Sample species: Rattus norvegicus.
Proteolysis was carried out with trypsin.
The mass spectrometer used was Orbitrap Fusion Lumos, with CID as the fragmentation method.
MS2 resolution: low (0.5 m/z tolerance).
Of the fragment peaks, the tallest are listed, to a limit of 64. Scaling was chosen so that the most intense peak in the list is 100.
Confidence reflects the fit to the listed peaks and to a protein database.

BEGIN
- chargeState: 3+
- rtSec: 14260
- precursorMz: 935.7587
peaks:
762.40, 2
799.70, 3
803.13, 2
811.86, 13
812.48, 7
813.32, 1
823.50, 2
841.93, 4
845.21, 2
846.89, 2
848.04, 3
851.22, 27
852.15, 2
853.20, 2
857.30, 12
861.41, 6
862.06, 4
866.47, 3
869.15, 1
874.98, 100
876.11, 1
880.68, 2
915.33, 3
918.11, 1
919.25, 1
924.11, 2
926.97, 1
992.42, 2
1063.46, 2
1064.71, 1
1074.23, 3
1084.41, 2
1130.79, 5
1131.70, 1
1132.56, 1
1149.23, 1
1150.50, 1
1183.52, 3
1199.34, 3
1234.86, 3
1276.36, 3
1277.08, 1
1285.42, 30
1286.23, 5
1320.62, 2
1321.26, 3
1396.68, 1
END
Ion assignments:
  1183.52 y10
  762.40 b11^2+
  811.86 b12^2+
  861.41 b13^2+
  1074.23 b16^2+
  1130.79 b17^2+
  1199.34 b18^2+
  1234.86 b19^2+
  1285.42 b20^2+
  1320.62 b21^2+
Candidate: [TMT6plex]-EM[Oxidation]QENDASMQNVVFDYLHATAF, 0.95
Elemental formula: C119[13C]4H182N29[15N]O41S2
Calculated monoisotopic mass: 2804.2625 Da
Precursor mass error: -2.9 ppm
Matched intensity: 25%
Bonds covered: 9 of 21
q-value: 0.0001
Taxon: Rattus norvegicus
Precursor neutral mass: 2804.254 Da
Cleavage: one end was not made by the enzyme
Stretches of unproven order: E1-N11, F14-Y16